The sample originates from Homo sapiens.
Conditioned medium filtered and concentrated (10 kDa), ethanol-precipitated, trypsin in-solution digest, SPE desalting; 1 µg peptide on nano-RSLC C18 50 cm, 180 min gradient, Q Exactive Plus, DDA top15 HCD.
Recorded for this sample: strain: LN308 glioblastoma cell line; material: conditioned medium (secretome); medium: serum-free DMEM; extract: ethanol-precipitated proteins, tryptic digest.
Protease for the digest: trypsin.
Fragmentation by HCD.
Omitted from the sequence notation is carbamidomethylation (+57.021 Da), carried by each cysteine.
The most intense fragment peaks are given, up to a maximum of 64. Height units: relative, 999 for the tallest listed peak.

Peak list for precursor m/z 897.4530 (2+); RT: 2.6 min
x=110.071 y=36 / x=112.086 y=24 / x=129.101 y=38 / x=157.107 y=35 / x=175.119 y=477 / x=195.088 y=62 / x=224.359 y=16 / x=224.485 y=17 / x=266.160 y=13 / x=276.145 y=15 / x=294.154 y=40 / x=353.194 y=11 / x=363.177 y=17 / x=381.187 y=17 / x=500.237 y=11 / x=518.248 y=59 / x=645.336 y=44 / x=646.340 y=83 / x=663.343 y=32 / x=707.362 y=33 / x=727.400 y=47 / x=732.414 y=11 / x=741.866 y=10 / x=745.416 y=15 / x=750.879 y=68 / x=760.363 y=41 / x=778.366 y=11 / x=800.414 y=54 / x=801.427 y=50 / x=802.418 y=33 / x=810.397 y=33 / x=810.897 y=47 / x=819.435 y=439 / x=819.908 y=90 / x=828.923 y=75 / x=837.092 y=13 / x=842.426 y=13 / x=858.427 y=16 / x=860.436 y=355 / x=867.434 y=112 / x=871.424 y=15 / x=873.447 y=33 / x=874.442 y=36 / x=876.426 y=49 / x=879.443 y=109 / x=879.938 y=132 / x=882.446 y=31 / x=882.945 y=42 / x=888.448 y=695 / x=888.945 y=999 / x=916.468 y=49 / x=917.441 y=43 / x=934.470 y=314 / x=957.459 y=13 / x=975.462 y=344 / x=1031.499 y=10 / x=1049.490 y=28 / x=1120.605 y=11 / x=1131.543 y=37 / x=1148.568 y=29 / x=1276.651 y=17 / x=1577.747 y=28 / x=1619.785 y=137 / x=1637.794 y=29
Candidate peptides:
1) HGVSHKVDDSSGSIGRR - confident
Molecular formula: C72H120N28O26; Calculated mass: 1792.8929 Da; Explained intensity: 83%; Bonds covered: 11 of 16; Protein match: Glycine--tRNA ligase (GARS1, P41250)
Assignments:
110.07 → H immonium
112.09 → R-NH3 immonium
157.11 → y1-H2O
175.12 → y1
195.09 → b2
266.16 → a3
276.15 → b3-H2O
294.15 → b3
353.19 → a4
363.18 → b4-H2O
381.19 → b4
500.24 → b5-H2O
518.25 → b5
646.34 → b6
707.36 → y13++
727.40 → b7-H2O
732.41 → y7
741.87 → y14-H2O++
745.42 → b7
750.88 → y14++
800.41 → y15++
801.43 → y8-H2O
802.42 → y8-NH3
810.40 → b16++
810.90 → b16++ isotope
819.44 → y8
828.92 → y16++
842.43 → b8-H2O
860.44 → b8
888.45 → parent-H2O++
888.95 → parent-NH3++
917.44 → y9-NH3
934.47 → y9
957.46 → b9-H2O
975.46 → b9
1049.49 → y10
1131.54 → y11-NH3
1148.57 → y11
1276.65 → y12
1619.79 → b16